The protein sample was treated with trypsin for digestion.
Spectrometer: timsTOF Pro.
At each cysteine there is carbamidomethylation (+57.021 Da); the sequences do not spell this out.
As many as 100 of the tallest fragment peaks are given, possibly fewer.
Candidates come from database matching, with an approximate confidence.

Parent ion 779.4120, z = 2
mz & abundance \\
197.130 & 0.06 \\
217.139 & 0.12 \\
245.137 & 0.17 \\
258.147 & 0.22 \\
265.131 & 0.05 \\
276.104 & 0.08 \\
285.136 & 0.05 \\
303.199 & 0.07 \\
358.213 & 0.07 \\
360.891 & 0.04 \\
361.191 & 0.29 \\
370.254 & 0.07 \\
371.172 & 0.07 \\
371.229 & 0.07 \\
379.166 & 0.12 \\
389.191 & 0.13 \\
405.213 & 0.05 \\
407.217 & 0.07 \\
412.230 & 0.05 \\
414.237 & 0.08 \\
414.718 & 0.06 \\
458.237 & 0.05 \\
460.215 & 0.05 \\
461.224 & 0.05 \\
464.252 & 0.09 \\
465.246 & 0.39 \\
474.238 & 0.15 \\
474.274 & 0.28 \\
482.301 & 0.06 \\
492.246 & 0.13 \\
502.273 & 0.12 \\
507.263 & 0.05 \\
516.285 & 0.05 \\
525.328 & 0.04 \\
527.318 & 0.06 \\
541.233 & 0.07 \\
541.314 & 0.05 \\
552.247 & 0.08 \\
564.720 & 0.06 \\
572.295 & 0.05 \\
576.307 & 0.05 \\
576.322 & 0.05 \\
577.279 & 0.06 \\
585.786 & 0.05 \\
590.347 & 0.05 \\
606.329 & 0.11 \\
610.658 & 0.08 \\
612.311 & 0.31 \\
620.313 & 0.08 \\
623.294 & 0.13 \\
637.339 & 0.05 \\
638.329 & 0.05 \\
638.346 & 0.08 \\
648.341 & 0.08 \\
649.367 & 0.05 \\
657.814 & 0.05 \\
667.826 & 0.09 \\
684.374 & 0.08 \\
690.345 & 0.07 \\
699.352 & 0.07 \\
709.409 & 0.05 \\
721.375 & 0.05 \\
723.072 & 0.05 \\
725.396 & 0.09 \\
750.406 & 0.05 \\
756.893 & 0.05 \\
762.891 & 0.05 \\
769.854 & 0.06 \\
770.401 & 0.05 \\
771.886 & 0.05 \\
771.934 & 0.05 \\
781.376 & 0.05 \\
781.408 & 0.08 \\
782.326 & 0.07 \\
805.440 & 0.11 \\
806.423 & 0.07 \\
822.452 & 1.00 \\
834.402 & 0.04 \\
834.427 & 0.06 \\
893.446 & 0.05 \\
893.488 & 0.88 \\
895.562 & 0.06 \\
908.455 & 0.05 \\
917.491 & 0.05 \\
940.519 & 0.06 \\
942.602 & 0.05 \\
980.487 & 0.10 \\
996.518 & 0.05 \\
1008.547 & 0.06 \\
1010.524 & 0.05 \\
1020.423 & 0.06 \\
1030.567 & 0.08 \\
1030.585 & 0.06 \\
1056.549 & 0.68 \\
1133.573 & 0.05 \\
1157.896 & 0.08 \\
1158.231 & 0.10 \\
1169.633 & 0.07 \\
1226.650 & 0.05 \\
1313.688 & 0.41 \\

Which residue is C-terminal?
Lysine [K].

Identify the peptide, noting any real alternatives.
LMSGLYAPLFFGNK
Probability: 0.99

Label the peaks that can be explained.
a2	217.14
b2	245.14
int. SGL	258.15
int. PLF	358.21
a4	361.19
b4-H2O	371.17
b4	389.19
int. GLYA	405.21
y4	465.25
a5	474.27
b5	502.27
y5	612.31
y12-H2O^2	648.34
y6	725.40
p-H2O^2	770.40
y7	822.45
y8	893.49
y9	1056.55
y10	1169.63
y11	1226.65
y12	1313.69

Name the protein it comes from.
AAA+ ATPase domain-containing protein (JYZ213_LOCUS34731, A0A815H0E5, Adineta steineri), residues 207 to 220 (shared; other genes: 5).

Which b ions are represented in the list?
b2, b4 and b5.

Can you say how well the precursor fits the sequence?
From the calculated m/z, 779.4103, an error of +2.1 ppm follows.

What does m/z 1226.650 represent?
The peak at m/z 1226.650 is assigned to y11, which represents the last 11 residues (GLYAPLFFGNK), charge 1+.